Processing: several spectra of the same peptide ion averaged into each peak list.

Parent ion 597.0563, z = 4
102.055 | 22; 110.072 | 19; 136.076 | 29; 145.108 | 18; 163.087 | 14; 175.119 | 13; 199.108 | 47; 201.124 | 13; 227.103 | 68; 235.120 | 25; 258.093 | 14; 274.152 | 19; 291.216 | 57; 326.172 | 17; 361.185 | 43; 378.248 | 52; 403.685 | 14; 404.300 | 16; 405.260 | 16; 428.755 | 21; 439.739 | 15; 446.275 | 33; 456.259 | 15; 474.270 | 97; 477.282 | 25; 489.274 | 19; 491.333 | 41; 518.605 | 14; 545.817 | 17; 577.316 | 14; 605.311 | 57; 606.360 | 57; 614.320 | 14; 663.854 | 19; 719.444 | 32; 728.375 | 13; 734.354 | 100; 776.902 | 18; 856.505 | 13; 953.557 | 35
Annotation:
- y1, 291.22
- y2, 378.25
- y3, 491.33
- y4, 606.36
- y5, 719.44
- y6, 856.51
- y6²⁺, 428.76
- y7, 953.56
- y7²⁺, 477.28
- y9²⁺, 614.32
- y10²⁺, 663.85
- y11²⁺, 728.38
- y12²⁺, 776.90
- b1, 274.15
- b2, 361.19
- b3, 474.27
- b4, 605.31
- b5, 734.35
- b3-H2O, 456.26
- a3, 446.28
- a4, 577.32
- int PE-CO, 199.11
- int SI, 201.12
- int PE, 227.10
- int PH, 235.12
- int C(+57.02)P, 258.09
- int EVP, 326.17
- imm. E, 102.06
- imm. H, 110.07
- tag ion, 145.11
Peptide candidates:
- (+144.10)-ESIMEVPEVNC(+57.02)PHIDISK(+144.10)	99%
Mods: an iTRAQ 4-plex tag on the N-terminus, carbamidomethylation on C11 and an iTRAQ 4-plex tag on K18; Explained intensity: 86%; Residues the ladder does not order: N10-C11

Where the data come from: Sample species: Plasmodium falciparum. The fragments were produced by HCD.